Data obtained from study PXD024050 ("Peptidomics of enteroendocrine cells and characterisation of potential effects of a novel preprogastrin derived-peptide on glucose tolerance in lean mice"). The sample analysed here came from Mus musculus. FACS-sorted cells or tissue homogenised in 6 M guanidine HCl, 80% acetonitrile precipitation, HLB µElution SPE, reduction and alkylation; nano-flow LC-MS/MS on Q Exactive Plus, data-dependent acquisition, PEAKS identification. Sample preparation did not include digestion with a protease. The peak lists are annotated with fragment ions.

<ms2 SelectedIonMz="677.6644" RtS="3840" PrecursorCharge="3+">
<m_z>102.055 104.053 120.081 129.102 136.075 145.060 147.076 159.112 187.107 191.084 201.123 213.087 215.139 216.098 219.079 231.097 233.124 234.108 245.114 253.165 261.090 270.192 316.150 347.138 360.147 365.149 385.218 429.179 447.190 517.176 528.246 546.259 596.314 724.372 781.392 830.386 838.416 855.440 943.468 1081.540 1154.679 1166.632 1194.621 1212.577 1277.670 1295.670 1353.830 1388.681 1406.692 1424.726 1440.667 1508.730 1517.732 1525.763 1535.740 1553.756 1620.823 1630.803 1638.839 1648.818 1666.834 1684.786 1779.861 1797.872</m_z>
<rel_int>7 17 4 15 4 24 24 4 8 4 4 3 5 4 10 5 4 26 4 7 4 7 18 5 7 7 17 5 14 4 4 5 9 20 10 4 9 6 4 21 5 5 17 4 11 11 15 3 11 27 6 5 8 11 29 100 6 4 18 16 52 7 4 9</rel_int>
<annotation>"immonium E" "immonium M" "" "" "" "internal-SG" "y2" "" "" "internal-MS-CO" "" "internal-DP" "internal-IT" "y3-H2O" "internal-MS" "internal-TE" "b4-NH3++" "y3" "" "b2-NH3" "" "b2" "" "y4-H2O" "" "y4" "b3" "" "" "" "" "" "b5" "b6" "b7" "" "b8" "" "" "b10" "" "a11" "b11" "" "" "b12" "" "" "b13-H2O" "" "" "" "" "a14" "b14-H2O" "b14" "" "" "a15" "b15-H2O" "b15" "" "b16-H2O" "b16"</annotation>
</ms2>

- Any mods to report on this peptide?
  No modifications to list.

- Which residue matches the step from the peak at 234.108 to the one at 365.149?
  Taking the difference yields 131.041, in agreement with methionine (M), residue mass 131.040.

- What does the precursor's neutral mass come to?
  2029.971 Da; that is (m/z − 1.00728) times 3.

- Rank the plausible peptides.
  IRDPNQGGKDITEEIMSGA (0.99)

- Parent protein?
  Eukaryotic translation initiation factor 4 gamma 1 (Eif4g1, Q6NZJ6), residues 189 to 207.

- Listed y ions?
  y2, y3 and y4.